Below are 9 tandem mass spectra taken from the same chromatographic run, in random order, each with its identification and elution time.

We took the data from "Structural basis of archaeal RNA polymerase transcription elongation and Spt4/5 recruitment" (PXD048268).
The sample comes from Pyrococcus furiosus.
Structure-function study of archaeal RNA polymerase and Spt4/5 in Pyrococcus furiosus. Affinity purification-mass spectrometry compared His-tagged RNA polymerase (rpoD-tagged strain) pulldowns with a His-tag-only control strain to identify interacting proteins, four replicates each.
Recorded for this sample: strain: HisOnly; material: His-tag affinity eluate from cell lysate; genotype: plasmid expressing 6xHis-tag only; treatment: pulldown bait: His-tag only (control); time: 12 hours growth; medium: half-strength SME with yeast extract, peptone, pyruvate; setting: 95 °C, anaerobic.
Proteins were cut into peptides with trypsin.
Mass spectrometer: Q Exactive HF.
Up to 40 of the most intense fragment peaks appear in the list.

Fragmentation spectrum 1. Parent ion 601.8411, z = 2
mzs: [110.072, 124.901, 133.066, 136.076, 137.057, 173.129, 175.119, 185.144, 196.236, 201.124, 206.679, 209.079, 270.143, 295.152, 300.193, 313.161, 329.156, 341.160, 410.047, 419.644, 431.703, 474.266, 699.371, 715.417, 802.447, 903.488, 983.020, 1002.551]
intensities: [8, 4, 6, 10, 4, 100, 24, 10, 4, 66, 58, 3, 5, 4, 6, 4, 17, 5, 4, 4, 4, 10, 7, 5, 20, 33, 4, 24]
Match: SIVTSIQALDR
Assignment confidence: 0.99
Other possibilities: none close
Fragment annotation:
173.13: a2
175.12: y1
201.12: b2
300.19: b3
474.27: y4
715.42: y6
802.45: y7
903.49: y8
1002.55: y9
RT: 37.1 min

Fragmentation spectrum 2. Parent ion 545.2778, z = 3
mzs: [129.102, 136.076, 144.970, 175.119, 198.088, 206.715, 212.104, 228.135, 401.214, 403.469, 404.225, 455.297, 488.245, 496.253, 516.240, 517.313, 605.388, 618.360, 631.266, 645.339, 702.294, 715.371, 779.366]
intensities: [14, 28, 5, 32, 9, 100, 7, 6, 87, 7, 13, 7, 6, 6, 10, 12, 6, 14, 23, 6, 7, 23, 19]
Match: KVNIYVNTADDPER
Assignment confidence: 0.99
Other possibilities: none close
Fragment annotation:
136.08: Imm-Y
175.12: y1
228.14: internal-NI
401.21: y3
455.30: b4
516.24: y4
618.36: b5
631.27: y5
RT: 23.8 min

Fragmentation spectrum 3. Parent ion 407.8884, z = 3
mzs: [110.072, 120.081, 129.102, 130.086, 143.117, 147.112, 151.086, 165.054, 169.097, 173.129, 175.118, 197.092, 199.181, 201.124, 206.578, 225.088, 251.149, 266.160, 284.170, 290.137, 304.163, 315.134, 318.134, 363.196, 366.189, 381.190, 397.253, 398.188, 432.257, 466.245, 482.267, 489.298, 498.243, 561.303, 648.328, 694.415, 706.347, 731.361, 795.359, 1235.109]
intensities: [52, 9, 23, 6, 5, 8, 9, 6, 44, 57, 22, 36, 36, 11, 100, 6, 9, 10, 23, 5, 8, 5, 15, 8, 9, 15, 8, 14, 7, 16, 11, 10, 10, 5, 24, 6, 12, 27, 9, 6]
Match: LLSLM(+15.99)SEKER
Assignment confidence: 0.99
Other possibilities: none close
Fragment annotation:
175.12: y1
199.18: a2
304.16: y2
366.19: y6-CH4SO++
398.19: y6++
432.26: y3
466.25: y8-CH4SO++
498.24: y8++
561.30: y4
648.33: y5
795.36: y6
RT: 22.0 min

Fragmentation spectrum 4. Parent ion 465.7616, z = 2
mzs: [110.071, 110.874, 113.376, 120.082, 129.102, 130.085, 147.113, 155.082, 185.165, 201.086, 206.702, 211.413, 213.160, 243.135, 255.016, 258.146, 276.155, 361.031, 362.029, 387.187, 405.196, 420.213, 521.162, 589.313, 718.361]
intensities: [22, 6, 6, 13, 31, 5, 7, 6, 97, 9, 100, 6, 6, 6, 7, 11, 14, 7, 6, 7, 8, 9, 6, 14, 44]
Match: LVEALEEK
Assignment confidence: 0.99
Other possibilities: none close
Fragment annotation:
129.10: y1-H2O
130.09: y1-NH3
147.11: y1
185.17: a2
201.09: internal-EA
213.16: b2
243.14: internal-LE
258.15: y2-H2O
276.16: y2
387.19: y3-H2O
405.20: y3
589.31: y5
718.36: y6
RT: 22.5 min

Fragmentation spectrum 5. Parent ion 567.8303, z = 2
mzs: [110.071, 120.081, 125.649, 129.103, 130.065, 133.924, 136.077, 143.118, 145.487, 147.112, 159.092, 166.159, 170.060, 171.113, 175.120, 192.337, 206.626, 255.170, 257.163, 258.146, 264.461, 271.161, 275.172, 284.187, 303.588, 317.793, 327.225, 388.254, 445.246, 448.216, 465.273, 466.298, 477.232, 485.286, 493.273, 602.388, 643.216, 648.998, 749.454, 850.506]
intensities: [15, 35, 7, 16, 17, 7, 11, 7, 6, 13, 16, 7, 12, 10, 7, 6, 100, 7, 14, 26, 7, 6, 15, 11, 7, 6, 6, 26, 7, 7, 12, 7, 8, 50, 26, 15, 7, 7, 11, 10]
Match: IGNTFTLLQK
Assignment confidence: 0.99
Other possibilities: none close
Fragment annotation:
120.08: Imm-F
129.10: y1-H2O
143.12: a2
147.11: y1
171.11: b2
257.16: a3
258.15: y2-NH3
275.17: y2
388.25: y3
602.39: y5
749.45: y6
850.51: y7
RT: 35.7 min

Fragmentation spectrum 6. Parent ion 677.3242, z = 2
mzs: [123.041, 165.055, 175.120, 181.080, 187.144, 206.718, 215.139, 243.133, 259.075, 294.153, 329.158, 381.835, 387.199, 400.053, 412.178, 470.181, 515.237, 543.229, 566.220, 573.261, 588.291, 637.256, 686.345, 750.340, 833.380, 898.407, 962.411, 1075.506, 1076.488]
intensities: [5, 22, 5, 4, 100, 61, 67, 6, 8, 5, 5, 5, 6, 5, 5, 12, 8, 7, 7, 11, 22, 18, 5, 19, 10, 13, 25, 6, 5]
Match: TLLEM(+15.99)LADM(+15.99)ER
Assignment confidence: 0.99
Other possibilities: none close
Fragment annotation:
175.12: y1
187.14: a2
215.14: b2
243.13: internal-LE
387.20: y3-CH4SO
566.22: y4
573.26: y5-CH4SO
637.26: y5
686.35: y6-CH4SO
750.34: y6
833.38: y7-CH4SO
1075.51: y9-CH4SO
RT: 38.3 min

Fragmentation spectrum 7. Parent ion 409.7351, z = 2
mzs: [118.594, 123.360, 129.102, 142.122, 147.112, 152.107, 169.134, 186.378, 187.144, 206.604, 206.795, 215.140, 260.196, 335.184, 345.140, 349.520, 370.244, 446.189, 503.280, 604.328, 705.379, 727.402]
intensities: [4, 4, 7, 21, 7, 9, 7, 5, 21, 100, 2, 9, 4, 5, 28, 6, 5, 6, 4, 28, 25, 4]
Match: LTTDQIK
Assignment confidence: 0.99
Other possibilities: none close
Fragment annotation:
129.10: y1-H2O
147.11: y1
187.14: a2
215.14: b2
260.20: y2
345.14: internal-TDQ
370.24: y3-H2O
446.19: internal-TTDQ
503.28: y4
604.33: y5
705.38: y6
RT: 16.6 min

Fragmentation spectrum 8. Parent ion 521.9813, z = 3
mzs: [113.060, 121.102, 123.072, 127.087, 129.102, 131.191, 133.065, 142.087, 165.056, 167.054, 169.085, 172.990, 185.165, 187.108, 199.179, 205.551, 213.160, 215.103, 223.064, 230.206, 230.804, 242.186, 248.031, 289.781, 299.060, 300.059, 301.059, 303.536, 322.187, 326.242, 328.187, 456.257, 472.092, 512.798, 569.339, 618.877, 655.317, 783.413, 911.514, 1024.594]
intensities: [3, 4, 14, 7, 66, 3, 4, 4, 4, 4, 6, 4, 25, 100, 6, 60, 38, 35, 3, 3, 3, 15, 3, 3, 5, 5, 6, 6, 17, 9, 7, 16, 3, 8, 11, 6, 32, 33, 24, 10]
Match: DVLVILKKGFEFR
Assignment confidence: 0.99
Other possibilities: none close
Fragment annotation:
185.17: internal-VL-CO
187.11: a2
213.16: internal-VL
215.10: b2
242.19: internal-LK
322.19: y2
326.24: internal-LVI
328.19: b3
456.26: y7++
512.80: y8++
569.34: y9++
618.88: y10++
655.32: y5
783.41: y6
911.51: y7
1024.59: y8
RT: 45.0 min

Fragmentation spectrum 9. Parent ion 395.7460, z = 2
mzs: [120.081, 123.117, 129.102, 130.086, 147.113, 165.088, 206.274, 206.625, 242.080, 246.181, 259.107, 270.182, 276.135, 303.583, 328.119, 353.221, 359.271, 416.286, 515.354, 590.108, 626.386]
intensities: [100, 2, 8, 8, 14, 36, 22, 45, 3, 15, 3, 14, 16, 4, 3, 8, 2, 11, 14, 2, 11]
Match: FQVGIVK
Assignment confidence: 0.99
Other possibilities: none close
Fragment annotation:
120.08: Imm-F
129.10: y1-H2O
130.09: y1-NH3
147.11: y1
246.18: y2
259.11: b2-NH3
270.18: internal-VGI
276.14: b2
359.27: y3
416.29: y4
515.35: y5
626.39: y6-NH3
RT: 29.3 min